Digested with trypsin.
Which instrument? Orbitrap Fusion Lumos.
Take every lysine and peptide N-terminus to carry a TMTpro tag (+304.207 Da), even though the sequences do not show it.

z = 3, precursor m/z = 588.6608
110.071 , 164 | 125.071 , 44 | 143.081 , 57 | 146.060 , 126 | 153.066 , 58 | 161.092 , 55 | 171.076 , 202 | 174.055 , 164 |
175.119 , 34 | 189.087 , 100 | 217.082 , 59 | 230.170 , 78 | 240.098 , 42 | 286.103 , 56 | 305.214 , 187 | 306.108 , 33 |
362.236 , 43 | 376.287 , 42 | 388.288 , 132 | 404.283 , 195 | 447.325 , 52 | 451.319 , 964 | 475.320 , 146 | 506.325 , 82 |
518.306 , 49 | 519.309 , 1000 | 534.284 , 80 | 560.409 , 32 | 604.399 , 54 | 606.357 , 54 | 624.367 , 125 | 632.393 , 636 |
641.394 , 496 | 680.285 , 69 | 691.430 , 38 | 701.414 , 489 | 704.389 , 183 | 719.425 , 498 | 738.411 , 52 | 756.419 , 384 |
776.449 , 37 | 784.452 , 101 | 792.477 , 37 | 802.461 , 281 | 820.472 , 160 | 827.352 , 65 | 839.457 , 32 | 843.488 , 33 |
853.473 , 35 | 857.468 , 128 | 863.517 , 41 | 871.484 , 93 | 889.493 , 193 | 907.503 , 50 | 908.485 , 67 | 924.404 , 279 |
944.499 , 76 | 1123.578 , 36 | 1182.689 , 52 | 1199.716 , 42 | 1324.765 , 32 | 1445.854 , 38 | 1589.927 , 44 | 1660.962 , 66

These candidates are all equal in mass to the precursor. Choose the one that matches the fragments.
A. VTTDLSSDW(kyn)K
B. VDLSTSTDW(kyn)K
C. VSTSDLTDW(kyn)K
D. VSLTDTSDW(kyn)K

Answer: B

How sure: good, 90%
Fragment ions: [(451.319, "y1"), (641.394, "y2"), (756.419, "y3"), (857.468, "y4"), (944.499, "y5"), (404.283, "b1"), (519.309, "b2"), (632.393, "b3"), (719.425, "b4"), (820.472, "b5"), (907.503, "b6"), (1123.578, "b8"), (624.367, "y2-NH3"), (738.411, "y3-H2O"), (839.457, "y4-H2O"), (701.414, "b4-H2O"), (802.461, "b5-H2O"), (889.493, "b6-H2O"), (376.287, "a1"), (604.399, "a3"), (691.430, "a4"), (792.477, "a5"), (161.092, "internal ST-CO"), (171.076, "internal ST-H2O"), (189.087, "internal ST"), (217.082, "internal TD"), (306.108, "internal DW(kyn)"), (305.214, "intact tag")]